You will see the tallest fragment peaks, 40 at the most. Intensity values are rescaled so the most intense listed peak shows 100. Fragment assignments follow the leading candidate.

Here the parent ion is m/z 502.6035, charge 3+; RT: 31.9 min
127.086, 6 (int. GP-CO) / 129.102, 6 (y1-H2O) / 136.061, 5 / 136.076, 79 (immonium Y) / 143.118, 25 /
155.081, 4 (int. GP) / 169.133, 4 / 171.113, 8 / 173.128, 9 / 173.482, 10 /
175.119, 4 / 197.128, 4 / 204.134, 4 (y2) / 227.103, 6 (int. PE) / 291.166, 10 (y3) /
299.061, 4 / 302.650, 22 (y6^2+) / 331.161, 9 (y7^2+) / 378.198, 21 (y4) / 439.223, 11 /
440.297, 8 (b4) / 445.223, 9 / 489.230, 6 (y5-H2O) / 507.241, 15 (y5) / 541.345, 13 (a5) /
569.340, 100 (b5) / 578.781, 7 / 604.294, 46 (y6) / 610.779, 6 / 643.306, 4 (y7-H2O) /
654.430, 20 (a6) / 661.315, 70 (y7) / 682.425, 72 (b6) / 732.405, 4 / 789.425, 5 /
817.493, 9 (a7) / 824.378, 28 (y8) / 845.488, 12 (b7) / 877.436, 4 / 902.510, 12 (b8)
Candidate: GRIIEIYGPESSGK
Reliability: 99%
Alternative assignments: nothing close
Monoisotopic mass: 1504.7886 Da; Precursor mass error: +0.1 ppm; Backbone bonds with an ion: 9 of 13; From protein: Protein RecA (recA, T0DUB6); Precursor neutral mass: 1504.789 Da

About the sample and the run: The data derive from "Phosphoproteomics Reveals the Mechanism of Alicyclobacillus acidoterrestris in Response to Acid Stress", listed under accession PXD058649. The sample was sourced from Alicyclobacillus acidoterrestris. Cells ground in liquid nitrogen, lysed in urea buffer, TCA precipitated, trypsin digested, reduced and alkylated; phosphopeptides enriched; LC-MS/MS on Q Exactive HF. Sample conditions: material: cells; medium: AAM medium. Digestion: trypsin. The measurements used Q Exactive HF as the mass spectrometer and HCD for fragmentation.